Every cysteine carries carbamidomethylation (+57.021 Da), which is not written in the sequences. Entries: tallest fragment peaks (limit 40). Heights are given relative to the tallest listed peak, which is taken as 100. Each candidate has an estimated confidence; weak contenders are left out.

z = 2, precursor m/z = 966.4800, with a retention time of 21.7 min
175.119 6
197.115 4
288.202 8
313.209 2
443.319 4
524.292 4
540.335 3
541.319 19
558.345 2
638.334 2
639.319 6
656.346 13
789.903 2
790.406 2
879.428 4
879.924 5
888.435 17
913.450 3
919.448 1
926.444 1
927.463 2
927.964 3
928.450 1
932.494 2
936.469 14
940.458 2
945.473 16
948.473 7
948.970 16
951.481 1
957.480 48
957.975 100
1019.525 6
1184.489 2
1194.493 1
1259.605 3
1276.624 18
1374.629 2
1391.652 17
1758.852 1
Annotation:
175.119: y(1)+ +R
932.494: y(8)+
1019.525: y(9)+ +S
1276.624: y(11)+ +QE
1391.652: y(12)+ +D
888.435: y(15)++ +RLD
313.209: b(2)+ +RR
541.319: b(4)+ +LD
656.346: b(5)+ +D
913.450: b(7)+ +QE
879.428: b(15)++
1259.605: y(11)-NH3+
1374.629: y(12)-NH3+
879.924: y(15)-NH3++
524.292: b(4)-NH3+
638.334: b(5)-H2O+
639.319: b(5)-NH3+
957.480: parent-H2O++
957.975: parent-NH3++
ID: RRLDDQESPVYAAQQR, highly likely
Modified residues: none | Chemical formula: C80H130N28O28 | Intensity explained: 75% | Bond coverage: 7 of 15 | Protein: Paired amphipathic helix protein Sin3a (SIN3A, Q96ST3) | Species: Homo sapiens | Neutral mass: 1930.945 Da | Residues the ladder does not order: L3-D4, Q6-E7, P9-Q15

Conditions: Origin (species): Homo sapiens. Recorded for this sample: strain: HEK293; material: cells; extract: total proteome; method: SILAC labelling; fraction: 04. Enzyme used for proteolysis: trypsin. How were the ions fragmented? By HCD.